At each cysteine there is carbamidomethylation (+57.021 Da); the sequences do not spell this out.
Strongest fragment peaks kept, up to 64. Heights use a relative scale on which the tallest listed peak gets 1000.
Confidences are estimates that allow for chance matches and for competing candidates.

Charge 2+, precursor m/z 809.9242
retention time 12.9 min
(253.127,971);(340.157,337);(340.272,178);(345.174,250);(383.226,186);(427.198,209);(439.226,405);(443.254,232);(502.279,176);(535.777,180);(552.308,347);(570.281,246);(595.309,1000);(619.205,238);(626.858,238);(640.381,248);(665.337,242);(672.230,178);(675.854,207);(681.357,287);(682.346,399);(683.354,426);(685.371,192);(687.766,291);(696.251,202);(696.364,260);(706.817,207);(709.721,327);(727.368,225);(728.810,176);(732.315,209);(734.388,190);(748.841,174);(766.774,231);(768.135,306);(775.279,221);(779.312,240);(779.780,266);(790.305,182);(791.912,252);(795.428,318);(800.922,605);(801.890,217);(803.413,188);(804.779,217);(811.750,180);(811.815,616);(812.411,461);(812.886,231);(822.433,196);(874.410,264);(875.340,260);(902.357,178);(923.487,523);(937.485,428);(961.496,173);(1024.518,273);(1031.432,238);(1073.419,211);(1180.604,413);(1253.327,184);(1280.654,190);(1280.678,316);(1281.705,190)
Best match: KESIHSIQGSIVSPH
Estimated confidence: firm
Modifications: none; Monoisotopic mass: 1617.8475 Da; Backbone bonds with an ion: 10 of 14; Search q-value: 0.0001; Measured neutral mass: 1617.834 Da
Identified fragments: 595.31 b5; 253.13 y2; 800.92 prec-H2O++; 923.49 b8; 439.23 y4; 682.35 b6; 552.31 y5; 340.16 y3; 795.43 b7; 681.36 y13++; 696.36 y7; 345.17 b3

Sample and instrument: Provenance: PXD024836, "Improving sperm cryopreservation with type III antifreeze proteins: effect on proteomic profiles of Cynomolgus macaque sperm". Recorded for this sample: organism: Macaca fascicularis; material: sperm. Proteolysis: trypsin. The instrument in this experiment was timsTOF Pro.